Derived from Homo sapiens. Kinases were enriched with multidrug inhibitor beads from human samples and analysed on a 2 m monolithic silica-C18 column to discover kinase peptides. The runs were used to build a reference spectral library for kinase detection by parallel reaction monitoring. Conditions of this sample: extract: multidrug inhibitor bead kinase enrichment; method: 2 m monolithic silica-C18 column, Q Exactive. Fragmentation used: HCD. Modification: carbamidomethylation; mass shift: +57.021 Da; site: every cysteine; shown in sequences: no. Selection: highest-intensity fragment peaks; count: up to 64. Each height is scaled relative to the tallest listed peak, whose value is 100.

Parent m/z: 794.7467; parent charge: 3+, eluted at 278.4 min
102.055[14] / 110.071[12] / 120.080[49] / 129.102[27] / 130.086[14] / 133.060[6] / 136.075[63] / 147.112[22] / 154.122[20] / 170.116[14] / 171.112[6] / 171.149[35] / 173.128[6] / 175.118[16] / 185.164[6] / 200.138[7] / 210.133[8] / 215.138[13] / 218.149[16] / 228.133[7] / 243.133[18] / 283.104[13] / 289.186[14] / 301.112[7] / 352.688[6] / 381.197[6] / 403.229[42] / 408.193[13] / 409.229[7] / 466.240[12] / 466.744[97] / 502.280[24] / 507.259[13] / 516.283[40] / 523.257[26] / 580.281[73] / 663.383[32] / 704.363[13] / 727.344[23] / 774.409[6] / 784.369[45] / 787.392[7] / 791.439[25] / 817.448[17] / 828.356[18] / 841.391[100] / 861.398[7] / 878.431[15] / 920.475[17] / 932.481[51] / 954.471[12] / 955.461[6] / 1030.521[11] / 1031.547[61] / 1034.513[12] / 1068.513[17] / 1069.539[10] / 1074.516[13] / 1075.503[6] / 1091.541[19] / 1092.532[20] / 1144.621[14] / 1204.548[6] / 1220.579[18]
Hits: {"RLGEHNIEVLEGNEQFINAAK as its M+1 isotope": 0.90}
Calculated monoisotopic mass: 2380.2135 Da
Matched intensity: 37%
Backbone bonds with an ion: 10 of 20
Stretches of unproven order: R1-L10, F16-I17
Peak assignments:
imm. E	102.055
imm. H	110.071
imm. F	120.080
y1-H2O+	129.102
y1-NH3+	130.086
y1+	147.112
y2-H2O+	200.138
y2+	218.149
internal EGN-H2O	283.104
y3+	289.186
internal EGN	301.112
y4+	403.229
b8-H2O++	466.240
b8-H2O++ iso1	466.744
y6+	663.383
y7-NH3+	774.409
y7+	791.439
y8+	920.475
y17-H2O++	954.471
y9+	1034.513
y10-NH3+	1074.516
y10+	1091.541
y11+	1220.579